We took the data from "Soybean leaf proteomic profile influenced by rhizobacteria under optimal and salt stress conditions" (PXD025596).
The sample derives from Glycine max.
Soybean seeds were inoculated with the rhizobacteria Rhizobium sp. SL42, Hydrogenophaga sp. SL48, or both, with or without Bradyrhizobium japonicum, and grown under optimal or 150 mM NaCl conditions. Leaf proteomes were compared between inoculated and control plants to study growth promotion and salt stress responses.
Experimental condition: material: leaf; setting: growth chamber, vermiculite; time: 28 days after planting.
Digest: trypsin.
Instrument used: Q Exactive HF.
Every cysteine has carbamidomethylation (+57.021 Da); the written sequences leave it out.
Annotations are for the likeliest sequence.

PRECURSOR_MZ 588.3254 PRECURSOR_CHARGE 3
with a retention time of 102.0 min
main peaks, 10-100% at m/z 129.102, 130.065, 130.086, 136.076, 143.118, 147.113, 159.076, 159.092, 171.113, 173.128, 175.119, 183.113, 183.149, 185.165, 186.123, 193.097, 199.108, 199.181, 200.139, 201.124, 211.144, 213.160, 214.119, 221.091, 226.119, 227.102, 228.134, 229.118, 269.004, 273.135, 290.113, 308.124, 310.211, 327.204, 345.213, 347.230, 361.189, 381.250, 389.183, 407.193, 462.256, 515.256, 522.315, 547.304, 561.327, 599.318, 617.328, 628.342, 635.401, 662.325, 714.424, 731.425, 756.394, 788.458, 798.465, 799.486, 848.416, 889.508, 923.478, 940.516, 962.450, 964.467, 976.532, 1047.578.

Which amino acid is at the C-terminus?
K, lysine.

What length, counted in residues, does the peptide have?
It has 18 residues.

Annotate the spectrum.
147.113: y1 +K | 347.230: y3 +TV | 462.256: y4 +D | 561.327: y5 +V | 731.425: y7 +GL | 788.458: y8 +G | 889.508: y9 +T | 976.532: y10 +S | 1047.578: y11 +A | 221.091: b2 +YG | 308.124: b3 +S | 407.193: b4 +V | 617.328: b6 +PI | 129.102: y1-H2O | 130.086: y1-NH3 | 290.113: b3-H2O | 389.183: b4-H2O | 599.318: b6-H2O | 193.097: a2 | 228.134: int. GGL | 310.211: int. VPI | 327.204: int. GGLV | 381.250: int. PIVA | 136.076: immonium Y

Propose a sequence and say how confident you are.
YGSVPIVASTGGLVDTVK - confident

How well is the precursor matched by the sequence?
Calculation gives m/z 588.3244, hence an error of +1.8 ppm.

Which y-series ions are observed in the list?
y1, y3, y4, y5, y7, y8, y9, y10 and y11.

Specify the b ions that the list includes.
b2, b3, b4 and b6.